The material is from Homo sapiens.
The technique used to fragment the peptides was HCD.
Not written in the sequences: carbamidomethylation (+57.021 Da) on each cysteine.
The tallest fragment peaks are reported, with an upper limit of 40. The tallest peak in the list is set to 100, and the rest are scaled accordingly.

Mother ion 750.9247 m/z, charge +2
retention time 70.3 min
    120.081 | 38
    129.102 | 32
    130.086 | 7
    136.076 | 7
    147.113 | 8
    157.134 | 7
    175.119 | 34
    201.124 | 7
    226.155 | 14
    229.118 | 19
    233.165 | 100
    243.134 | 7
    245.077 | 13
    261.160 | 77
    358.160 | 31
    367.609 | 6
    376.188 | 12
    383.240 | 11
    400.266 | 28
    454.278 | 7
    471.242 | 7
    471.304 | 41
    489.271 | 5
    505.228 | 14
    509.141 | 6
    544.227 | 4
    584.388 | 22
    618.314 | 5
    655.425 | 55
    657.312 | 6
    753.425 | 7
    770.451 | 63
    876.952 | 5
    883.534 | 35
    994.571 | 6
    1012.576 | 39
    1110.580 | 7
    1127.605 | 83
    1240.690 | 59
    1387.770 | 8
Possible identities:
1. IFIDELDAIAPKR (0.99)
Chemical formula: C69H113N17O20 | Calculated monoisotopic mass: 1499.8348 Da | Precursor error: +0.0 ppm | Intensity explained: 91% | Organism: Homo sapiens | Order not shown by the fragments: P11-K12
Fragment assignments:
175.119 y1+
400.266 y3+
471.304 y4+
584.388 y5+
655.425 y6+
770.451 y7+
883.534 y8+
1012.576 y9+
1127.605 y10+
1240.690 y11+
1387.770 y12+
261.160 b2+
489.271 b4+
618.314 b5+
383.240 y3-NH3+
454.278 y4-NH3+
753.425 y7-NH3+
994.571 y9-H2O+
1110.580 y10-NH3+
233.165 a2+
201.124 internal ID-CO
226.155 internal PK
229.118 internal ID
243.134 internal EL
245.077 internal DE
358.160 internal IDE
376.188 internal FID
471.242 internal IDEL
505.228 internal FIDE
120.081 Imm-F